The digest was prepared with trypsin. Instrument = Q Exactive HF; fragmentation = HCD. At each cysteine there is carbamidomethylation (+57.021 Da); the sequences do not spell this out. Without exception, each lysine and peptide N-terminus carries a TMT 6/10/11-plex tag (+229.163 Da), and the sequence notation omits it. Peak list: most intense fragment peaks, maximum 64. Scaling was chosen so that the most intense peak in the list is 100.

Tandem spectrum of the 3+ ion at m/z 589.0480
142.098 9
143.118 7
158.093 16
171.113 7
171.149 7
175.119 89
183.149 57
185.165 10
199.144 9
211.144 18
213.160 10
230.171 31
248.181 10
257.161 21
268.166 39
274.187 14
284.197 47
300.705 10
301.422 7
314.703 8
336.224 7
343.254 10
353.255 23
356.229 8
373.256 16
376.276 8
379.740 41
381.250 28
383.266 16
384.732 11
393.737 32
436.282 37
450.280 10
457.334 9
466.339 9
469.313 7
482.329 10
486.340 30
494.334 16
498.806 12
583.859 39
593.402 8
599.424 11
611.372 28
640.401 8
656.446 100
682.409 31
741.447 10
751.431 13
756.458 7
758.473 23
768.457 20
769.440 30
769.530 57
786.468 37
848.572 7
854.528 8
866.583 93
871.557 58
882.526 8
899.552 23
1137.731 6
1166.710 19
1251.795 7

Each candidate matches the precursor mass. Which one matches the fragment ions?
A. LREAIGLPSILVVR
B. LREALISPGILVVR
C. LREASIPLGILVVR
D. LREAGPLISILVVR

Best fit: C
Tally of matched b and y ions: 11 for A, 12 for B, 19 for C and 12 for D.

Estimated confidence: firm
Labelled peaks:
m/z 175.119: y1 +R
m/z 274.187: y2 +V
m/z 373.256: y3 +V
m/z 486.340: y4 +L
m/z 599.424: y5 +I
m/z 656.446: y6 +G
m/z 769.530: y7 +L
m/z 866.583: y8 +P
m/z 1137.731: y11 +ASI
m/z 343.254: b1 +L
m/z 314.703: b3^2 +RE
m/z 786.468: b5 +AS
m/z 393.737: b5^2
m/z 899.552: b6 +I
m/z 450.280: b6^2
m/z 498.806: b7^2 +P
m/z 1166.710: b9 +LG
m/z 583.859: b9^2
m/z 640.401: b10^2 +I
m/z 158.093: y1-NH3
m/z 257.161: y2-NH3
m/z 356.229: y3-NH3
m/z 469.313: y4-NH3
m/z 482.329: b2-NH3
m/z 611.372: b3-NH3
m/z 682.409: b4-NH3
m/z 768.457: b5-H2O
m/z 769.440: b5-NH3
m/z 384.732: b5-H2O^2
m/z 882.526: b6-NH3
m/z 758.473: a5
m/z 871.557: a6
m/z 143.118: int(LG-CO)
m/z 171.113: int(LG)
m/z 171.149: int(VV-CO)
m/z 183.149: int(IP-CO)
m/z 185.165: int(LV-CO)
m/z 199.144: int(VV)
m/z 211.144: int(IP)
m/z 213.160: int(LV)
m/z 268.166: int(PLG)
m/z 284.197: int(LGI)
m/z 381.250: int(IPLG)
m/z 383.266: int(GILV)
m/z 494.334: int(PLGIL)
m/z 593.402: int(PLGILV)
m/z 230.171: tag ion